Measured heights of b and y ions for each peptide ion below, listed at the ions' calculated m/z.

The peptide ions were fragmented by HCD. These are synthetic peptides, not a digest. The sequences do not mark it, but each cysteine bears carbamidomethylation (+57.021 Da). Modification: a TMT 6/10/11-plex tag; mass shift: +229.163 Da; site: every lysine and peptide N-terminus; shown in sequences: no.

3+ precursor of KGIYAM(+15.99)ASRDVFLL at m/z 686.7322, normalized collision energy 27
* mz:132.102 int:40 (y1)
* mz:245.186 int:60 (y2)
* mz:379.270 int:100 (b3++)
* mz:460.802 int:80 (b4++)
* mz:496.321 int:40 (b5++)
* mz:569.838 int:20 (b6++)
* mz:833.971 int:40 (b11++)
* mz:907.505 int:100 (b12++)
* mz:920.520 int:20 (y8)
* mz:964.047 int:40 (b13++)

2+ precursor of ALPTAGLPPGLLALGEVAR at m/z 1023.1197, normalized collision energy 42
* mz:175.119 int:11 (y1)
* mz:246.156 int:2 (y2)
* mz:301.207 int:100 (b1)
* mz:345.224 int:7 (y3)
* mz:414.291 int:45 (b2)
* mz:511.344 int:1 (b3)
* mz:531.289 int:3 (y5)
* mz:596.856 int:2 (y12++)
* mz:612.392 int:4 (b4)
* mz:644.373 int:2 (y6)
* mz:683.429 int:4 (b5)
* mz:715.410 int:2 (y7)
* mz:740.450 int:11 (b6)
* mz:828.494 int:2 (y8)
* mz:853.534 int:6 (b7)
* mz:998.599 int:2 (y10)
* mz:1095.652 int:3 (y11)
* mz:1192.705 int:11 (y12)
* mz:1362.810 int:2 (y14)
* mz:1433.848 int:1 (y15)
* mz:1631.948 int:3 (y17)

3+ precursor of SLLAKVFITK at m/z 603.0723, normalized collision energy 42
* mz:317.202 int:14 (b1)
* mz:376.276 int:100 (y1)
* mz:430.286 int:21 (b2)
* mz:477.323 int:57 (y2)
* mz:486.336 int:27 (b5++)
* mz:535.871 int:12 (b6++)
* mz:543.370 int:14 (b3)
* mz:590.407 int:15 (y3)
* mz:609.405 int:20 (b7++)
* mz:614.407 int:9 (b4)
* mz:665.947 int:9 (b8++)
* mz:689.465 int:9 (y8++)
* mz:737.476 int:15 (y4)
* mz:836.544 int:12 (y5)